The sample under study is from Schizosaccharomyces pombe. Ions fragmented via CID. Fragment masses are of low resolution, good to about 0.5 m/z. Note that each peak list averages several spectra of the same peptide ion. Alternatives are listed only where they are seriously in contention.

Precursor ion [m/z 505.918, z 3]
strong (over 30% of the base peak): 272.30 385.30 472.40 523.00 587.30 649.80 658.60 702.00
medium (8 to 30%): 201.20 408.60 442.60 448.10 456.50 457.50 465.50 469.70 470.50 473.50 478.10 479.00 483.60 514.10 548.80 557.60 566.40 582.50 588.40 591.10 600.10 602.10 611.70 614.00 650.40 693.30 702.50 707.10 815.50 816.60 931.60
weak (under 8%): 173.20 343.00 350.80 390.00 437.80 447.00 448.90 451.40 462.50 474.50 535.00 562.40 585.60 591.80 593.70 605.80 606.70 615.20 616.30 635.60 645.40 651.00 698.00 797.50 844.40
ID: LSLRDDDNDSIPR (secure)
Modifications: none
Formula: C61H102N20O25
Theoretical neutral mass: 1514.7325 Da
Share of listed intensity explained: 56%
Backbone bonds with an ion: 10 of 12
Source protein: Uncharacterized protein C119.09c (SPBC119.09c, O42901)
Residues: 174-186
Taxon: Schizosaccharomyces pombe
Peak identities: y2 (272.30), y3 (385.30), y4 (472.40), y5 (587.30), y8 (931.60), y10++ (602.10), y11++ (658.60), y12++ (702.00), b2 (201.20), b6++ (350.80), b7 (815.50), b8++ (465.50), b9++ (523.00), b10++ (566.40), b7-H2O (797.50), b8-H2O++ (456.50), b11-H2O++ (614.00), a2 (173.20), b7++ or y7++ (408.60), y4 M+1 (473.50), y5 M+1 (588.40)